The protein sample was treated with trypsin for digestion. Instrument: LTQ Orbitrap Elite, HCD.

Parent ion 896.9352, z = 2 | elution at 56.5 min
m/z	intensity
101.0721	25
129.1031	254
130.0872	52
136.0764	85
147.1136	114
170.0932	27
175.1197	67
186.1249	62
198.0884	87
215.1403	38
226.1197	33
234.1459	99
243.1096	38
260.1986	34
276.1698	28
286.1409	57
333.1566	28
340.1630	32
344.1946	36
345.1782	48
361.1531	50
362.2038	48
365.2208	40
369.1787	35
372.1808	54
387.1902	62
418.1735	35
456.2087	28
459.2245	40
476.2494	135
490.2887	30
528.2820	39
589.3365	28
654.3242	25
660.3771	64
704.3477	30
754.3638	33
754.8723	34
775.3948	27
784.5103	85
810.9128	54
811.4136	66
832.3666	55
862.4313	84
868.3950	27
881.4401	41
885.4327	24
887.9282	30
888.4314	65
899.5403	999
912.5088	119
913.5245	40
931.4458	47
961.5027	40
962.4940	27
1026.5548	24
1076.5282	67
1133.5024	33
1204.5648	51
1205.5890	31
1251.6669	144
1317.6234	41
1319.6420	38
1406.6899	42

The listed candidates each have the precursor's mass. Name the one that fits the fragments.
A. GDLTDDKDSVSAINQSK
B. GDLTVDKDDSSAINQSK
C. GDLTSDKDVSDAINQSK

C, namely GDLTSDKDVSDAINQSK.

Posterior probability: 99%
Peaks accounted for:
y1-18 129.1031
y4 476.2494
y1 147.1136
y2 234.1459
y8 862.4313
y10 1076.5282
y15(2+) M+1 811.4136
precursor-17(2+) 888.4314
y6 660.3771
b4 387.1902
b3 286.1409
b8 832.3666
y15(2+) 810.9128
y1-17 130.0872
y3-17 345.1782
y3 362.2038
b9 931.4458
y13 1406.6899
b13 1317.6234
y4-17 459.2245
y9 961.5027
y12 1319.6420
y3-18 344.1946
b4-18 369.1787
y14(2+) M+1 754.8723
y14(2+) 754.3638
b11 1133.5024
precursor-18(2+) 887.9282
b5-18 456.2087
y5 589.3365
y7 775.3948
immonium Q 101.0721